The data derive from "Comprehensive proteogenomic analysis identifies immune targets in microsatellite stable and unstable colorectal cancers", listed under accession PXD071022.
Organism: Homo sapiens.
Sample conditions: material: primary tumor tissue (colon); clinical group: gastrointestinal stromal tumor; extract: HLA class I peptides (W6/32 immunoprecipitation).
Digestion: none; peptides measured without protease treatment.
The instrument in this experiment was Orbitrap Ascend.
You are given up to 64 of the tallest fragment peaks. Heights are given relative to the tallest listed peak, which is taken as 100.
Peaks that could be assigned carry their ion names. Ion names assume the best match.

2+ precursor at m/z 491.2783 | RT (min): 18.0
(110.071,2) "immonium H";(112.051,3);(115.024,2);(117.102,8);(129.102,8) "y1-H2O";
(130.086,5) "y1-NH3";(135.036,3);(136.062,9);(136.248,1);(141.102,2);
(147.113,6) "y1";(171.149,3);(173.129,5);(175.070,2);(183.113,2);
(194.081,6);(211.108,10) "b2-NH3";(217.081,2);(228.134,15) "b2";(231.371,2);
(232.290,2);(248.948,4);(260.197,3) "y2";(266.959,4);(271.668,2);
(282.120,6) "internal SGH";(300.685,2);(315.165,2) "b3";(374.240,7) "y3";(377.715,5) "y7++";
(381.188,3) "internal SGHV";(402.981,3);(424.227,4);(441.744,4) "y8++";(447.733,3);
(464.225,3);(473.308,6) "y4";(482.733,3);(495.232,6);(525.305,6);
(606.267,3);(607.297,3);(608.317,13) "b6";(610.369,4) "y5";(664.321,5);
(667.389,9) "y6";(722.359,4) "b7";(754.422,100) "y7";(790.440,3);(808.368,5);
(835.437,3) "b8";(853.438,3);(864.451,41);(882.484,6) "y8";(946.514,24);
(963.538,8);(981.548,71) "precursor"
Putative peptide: VQSGHVNLK - 0.99
Formula: C42H72N14O13
Monoisotopic mass: 980.5403 Da
Intensity explained: 62%
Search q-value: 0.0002
Taxon: Homo sapiens
Observed mass: 980.542 Da
Order not fixed by the main ion series: none